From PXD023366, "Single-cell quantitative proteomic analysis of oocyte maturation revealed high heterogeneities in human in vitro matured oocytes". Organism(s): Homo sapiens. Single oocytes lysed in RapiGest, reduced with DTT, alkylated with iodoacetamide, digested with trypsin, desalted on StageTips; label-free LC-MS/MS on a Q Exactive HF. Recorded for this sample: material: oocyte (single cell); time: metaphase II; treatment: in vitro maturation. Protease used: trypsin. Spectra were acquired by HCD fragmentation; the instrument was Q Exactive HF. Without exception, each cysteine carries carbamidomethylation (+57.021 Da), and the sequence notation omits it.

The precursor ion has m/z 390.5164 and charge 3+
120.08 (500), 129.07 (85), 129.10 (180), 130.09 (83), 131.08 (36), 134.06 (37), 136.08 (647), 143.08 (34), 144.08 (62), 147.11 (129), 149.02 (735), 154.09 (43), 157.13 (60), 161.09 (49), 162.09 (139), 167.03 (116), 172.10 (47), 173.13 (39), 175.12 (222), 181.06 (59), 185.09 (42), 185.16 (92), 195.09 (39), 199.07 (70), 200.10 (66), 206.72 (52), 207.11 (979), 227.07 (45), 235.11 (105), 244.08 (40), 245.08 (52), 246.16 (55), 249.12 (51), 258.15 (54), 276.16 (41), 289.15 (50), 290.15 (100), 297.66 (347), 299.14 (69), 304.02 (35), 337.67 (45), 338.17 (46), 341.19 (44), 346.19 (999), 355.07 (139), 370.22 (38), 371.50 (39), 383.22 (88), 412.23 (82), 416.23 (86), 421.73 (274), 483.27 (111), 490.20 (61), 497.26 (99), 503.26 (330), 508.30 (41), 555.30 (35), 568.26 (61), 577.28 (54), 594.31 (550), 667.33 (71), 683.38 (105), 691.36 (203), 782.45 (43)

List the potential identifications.
SFEDPPNHAR (firm)

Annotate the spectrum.
120.08 → Imm-F
175.12 → y1
207.11 → a2
227.07 → internal ED-H2O
235.11 → b2
245.08 → internal ED
246.16 → y2
289.15 → y5-NH3 2+
297.66 → y5 2+
337.67 → y6-NH3 2+
346.19 → y6 2+
383.22 → y3
497.26 → y4
577.28 → y5-NH3
594.31 → y5
691.36 → y6

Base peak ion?
m/z 346.19 = y6 2+; the last 6 residues (PPNHAR), charge 2+.

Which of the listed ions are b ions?
b2.

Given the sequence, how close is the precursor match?
Calculated m/z 390.5160 implies an error of +1.1 ppm.